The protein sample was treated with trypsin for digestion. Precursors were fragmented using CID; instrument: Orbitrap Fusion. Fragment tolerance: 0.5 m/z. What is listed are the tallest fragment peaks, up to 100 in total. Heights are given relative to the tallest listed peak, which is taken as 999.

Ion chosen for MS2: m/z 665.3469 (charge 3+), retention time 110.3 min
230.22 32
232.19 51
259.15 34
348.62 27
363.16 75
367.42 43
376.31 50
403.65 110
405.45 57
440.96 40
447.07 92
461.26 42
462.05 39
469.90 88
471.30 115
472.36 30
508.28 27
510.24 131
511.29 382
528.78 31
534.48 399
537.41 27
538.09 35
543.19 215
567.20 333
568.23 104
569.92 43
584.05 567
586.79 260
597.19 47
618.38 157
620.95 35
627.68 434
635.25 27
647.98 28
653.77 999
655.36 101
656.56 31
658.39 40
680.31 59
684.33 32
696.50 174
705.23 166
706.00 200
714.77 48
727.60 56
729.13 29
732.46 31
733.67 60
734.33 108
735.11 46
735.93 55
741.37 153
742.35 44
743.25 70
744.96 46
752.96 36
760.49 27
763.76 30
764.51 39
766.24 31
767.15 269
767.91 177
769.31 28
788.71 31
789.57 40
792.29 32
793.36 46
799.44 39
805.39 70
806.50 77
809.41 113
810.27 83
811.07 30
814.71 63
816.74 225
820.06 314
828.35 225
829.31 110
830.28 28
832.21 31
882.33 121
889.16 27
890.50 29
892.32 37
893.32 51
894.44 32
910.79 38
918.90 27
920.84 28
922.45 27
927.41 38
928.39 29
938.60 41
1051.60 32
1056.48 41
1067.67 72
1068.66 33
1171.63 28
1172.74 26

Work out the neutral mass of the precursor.
The neutral mass is 1993.019 Da, from (m/z − 1.00728) × 3.

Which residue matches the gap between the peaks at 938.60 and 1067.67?
Delta = 129.07; match: glutamate (E) (residue mass 129.04).

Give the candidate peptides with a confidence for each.
[TMT6plex]-IQPQIEEVSSSGFMGR
Confidence: 0.99
Not ruled out: none found

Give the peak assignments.
y2 232.19
y3 363.16
y4 510.24
y5 567.20
y7 741.37
y8 828.35
y9 927.41
y10 1056.48
y10^2 528.78
b2 471.30
b4 696.50
b5 809.41
b6 938.60
b6^2 469.90
b7 1067.67
b7^2 534.48
b8^2 584.05
b9^2 627.68
b13^2 816.74
b14^2 882.33
b9-18^2 618.38
b12-18^2 or b12-17^2 734.33
b2 M+1 472.36
y5 M+1 568.23
y7 M+1 742.35
y8 M+1 829.31
b7 M+1 1068.66

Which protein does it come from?
DUF541 domain-containing protein (PAPYR_2589, A0ABQ8UTR7), residues 81 to 96.